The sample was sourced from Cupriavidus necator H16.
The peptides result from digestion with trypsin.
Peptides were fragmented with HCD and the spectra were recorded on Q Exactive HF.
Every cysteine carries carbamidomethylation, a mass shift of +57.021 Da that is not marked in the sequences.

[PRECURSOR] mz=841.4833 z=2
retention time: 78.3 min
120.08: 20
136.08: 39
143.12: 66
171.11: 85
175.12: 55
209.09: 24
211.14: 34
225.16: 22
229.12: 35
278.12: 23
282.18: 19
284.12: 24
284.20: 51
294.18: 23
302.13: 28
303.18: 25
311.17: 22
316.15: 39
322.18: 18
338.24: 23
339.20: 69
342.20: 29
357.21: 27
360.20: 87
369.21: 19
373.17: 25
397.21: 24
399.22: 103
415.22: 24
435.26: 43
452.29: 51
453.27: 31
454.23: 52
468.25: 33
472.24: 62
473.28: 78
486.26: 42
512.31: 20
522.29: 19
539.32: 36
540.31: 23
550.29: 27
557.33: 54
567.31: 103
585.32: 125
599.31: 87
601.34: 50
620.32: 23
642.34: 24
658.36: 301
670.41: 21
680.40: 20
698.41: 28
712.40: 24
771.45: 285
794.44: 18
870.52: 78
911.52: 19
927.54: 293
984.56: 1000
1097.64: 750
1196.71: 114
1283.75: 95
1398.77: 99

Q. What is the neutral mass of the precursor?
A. 1680.952 Da, found by subtracting 1.00728 from the m/z and multiplying the difference by 2.

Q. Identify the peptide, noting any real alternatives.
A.
1. GLLDSVLGGVLGQLGGAR: very strong

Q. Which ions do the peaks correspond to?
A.
ion	m/z
a2	143.12
b2	171.11
y1	175.12
internal LD	229.12
internal DSV-H2O	284.12
b3	284.20
internal DSV	302.13
y3	303.18
internal LDS	316.15
internal LLD	342.20
internal SVLG	357.21
y4	360.20
b4	399.22
internal LDSV	415.22
b5-H2O	468.25
y5	473.28
b5	486.26
a6	557.33
b6-H2O	567.31
b6	585.32
y6	601.34
y7	658.36
a7	670.41
b7-H2O	680.40
b7	698.41
y8	771.45
b9-H2O	794.44
y9	870.52
b10	911.52
y10	927.54
y11	984.56
y12	1097.64
y13	1196.71
y14	1283.75
y15	1398.77

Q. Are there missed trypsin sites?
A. No missed cleavages.

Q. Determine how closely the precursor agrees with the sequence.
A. Taking 841.4834 as the calculated m/z, the error equals -0.1 ppm.

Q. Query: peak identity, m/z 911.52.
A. The ion observed at m/z 911.52 is b10. It represents the first 10 residues (GLLDSVLGGV), charge 1+.

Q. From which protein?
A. DUF937 domain-containing protein (H16_A3150, Q0K6Z6), residues 2 to 19.